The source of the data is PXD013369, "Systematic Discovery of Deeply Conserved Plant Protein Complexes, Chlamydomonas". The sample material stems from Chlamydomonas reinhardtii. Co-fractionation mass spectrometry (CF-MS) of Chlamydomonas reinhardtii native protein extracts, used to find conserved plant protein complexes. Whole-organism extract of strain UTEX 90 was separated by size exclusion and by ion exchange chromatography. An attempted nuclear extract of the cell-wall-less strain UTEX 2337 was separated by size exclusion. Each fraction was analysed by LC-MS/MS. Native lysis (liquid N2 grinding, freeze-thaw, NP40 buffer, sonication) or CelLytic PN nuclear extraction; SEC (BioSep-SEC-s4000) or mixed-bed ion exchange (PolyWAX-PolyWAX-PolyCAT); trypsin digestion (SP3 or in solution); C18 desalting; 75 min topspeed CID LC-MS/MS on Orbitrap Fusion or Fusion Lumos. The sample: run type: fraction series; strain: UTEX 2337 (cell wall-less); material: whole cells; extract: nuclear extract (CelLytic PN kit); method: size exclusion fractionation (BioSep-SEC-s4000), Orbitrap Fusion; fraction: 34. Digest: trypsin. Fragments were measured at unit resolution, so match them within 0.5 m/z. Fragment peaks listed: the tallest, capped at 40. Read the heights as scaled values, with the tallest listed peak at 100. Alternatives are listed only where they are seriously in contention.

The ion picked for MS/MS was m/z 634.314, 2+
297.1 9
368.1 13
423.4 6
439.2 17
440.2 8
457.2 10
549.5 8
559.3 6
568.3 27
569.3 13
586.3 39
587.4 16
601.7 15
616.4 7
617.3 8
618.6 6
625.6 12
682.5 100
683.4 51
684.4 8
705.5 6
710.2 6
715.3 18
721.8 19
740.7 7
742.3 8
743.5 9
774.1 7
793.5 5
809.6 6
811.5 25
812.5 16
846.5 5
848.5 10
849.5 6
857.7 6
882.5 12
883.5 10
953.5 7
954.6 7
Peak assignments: 682.5 y6 | 811.5 y7 | 882.5 y8 | 953.5 y9 | 457.2 b5 | 586.3 b6 | 793.5 y7-H2O | 297.1 b3-H2O | 368.1 b4-H2O | 439.2 b5-H2O | 568.3 b6-H2O | 625.6 parent-H2O++ | 587.4 b6 13C | 812.5 y7 13C
Candidate: EGQAAEPPVDVR - 90%
PTMs: none
Elemental formula: C53H86N16O20
Calculated monoisotopic mass: 1266.6204 Da
Protein's organism: Chlamydomonas reinhardtii
Measured neutral mass: 1266.613 Da
Order taken from the database: E1-Q3, P7-R12